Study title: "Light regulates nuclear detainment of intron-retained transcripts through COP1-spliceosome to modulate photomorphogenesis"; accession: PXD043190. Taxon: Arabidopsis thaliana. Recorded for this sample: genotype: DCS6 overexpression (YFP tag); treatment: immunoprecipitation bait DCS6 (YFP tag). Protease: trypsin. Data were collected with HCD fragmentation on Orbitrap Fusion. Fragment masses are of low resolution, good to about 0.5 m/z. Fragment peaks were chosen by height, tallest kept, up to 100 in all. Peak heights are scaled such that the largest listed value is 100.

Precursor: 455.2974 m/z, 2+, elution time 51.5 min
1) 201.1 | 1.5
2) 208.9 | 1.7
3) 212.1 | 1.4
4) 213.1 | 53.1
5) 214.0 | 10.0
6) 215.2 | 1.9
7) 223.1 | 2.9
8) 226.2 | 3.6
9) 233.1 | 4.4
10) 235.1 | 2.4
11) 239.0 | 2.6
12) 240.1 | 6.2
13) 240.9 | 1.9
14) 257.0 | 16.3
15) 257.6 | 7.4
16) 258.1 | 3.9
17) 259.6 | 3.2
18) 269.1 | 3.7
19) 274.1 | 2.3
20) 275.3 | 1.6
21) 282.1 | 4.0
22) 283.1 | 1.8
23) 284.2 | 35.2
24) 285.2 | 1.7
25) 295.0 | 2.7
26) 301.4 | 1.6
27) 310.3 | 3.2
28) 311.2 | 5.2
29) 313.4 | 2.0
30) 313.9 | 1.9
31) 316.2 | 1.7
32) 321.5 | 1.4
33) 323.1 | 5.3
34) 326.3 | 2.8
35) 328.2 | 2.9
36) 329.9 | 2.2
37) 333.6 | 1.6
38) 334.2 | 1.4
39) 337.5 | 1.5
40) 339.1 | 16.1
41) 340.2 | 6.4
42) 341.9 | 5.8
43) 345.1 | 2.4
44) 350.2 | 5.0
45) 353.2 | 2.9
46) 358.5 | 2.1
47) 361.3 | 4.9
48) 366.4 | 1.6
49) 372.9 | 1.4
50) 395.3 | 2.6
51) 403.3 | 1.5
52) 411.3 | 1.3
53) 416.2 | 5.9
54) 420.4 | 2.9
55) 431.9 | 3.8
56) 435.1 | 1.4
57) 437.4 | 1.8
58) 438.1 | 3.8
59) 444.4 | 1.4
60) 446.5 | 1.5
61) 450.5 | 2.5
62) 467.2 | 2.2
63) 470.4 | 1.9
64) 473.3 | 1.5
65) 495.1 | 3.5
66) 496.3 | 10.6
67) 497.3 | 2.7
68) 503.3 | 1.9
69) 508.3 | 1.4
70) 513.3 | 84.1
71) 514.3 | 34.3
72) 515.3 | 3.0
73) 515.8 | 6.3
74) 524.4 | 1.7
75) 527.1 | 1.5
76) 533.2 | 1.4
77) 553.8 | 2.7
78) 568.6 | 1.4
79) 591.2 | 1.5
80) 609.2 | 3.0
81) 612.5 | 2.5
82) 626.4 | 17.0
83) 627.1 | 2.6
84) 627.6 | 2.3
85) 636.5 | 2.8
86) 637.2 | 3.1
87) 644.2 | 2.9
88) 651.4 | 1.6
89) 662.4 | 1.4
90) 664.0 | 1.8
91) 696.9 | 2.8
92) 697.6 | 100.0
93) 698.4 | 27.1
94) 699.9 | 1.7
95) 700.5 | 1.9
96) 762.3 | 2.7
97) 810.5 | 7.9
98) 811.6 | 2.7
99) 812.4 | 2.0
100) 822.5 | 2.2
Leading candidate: VLALPAAVR (prob. 99%)
Elemental formula: C42H76N12O10
Monoisotopic mass: 908.5807 Da
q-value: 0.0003
Measured neutral mass: 908.580 Da
Peaks accounted for: {"697.6": "y7+", "513.3": "y5+", "213.1": "b2+", "284.2": "b3+", "514.3": "y5+ isotope", "698.4": "y7+ isotope", "626.4": "y6+", "257.0": "y5++ or y2-NH3+", "496.3": "y5-NH3+", "810.5": "y8+", "416.2": "y4+", "328.2": "y3-NH3+", "636.5": "b7+", "497.3": "y5-NH3+ isotope", "811.6": "y8+ isotope"}